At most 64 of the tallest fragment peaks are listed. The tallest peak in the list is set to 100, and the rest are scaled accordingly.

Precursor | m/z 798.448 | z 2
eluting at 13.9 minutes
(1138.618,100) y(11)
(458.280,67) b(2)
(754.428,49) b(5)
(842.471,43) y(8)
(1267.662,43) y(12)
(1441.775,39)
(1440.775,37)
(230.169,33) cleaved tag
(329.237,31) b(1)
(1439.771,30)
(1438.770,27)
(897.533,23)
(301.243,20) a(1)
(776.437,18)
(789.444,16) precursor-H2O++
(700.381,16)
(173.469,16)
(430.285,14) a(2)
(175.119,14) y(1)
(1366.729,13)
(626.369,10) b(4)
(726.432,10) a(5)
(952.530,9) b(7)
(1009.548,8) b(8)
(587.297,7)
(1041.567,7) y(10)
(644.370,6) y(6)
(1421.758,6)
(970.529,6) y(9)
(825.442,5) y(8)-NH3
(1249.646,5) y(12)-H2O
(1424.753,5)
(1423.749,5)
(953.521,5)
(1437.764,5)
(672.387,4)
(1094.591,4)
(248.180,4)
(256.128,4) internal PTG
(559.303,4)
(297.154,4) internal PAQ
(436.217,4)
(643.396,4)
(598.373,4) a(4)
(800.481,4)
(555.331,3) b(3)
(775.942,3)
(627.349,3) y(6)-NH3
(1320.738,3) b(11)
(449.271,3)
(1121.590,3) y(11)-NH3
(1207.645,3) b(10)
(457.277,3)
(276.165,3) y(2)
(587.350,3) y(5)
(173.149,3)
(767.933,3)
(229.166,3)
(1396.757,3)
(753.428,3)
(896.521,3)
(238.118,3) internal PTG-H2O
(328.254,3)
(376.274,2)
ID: (+229.16)-VEPAQPTGPTITR (confident)
Modifications: a TMT 6/10/11-plex tag on the N-terminus
Monoisotopic mass: 1594.8882 Da
Cleavages seen: 10 of 12
Taxon: Chaetomium thermophilum
Order not shown by the fragments: P6-T7, P9-T10
Probably co-isolated: (+229.16)-DGNALPPAANAK(+229.16), charge 2, m/z 798.95; its peaks: y(1) at 376.27 | b(4) at 587.30 | b(5) at 700.38 | y(6) at 800.48 | y(7) at 897.53

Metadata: The sample material stems from Thermochaetoides thermophila. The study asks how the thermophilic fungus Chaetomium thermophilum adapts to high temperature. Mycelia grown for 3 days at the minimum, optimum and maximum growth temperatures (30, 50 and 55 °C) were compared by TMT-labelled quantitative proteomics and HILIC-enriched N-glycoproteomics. Recorded for this sample: strain: CGMCC 3.17990; material: mycelium; medium: CCM medium; time: 3 days growth; temperature: 30, 50 and 55 °C mixed in one TMT set; fraction: 18. The proteins underwent trypsin digestion. Fragmentation was carried out by HCD, with Q Exactive Plus as the instrument.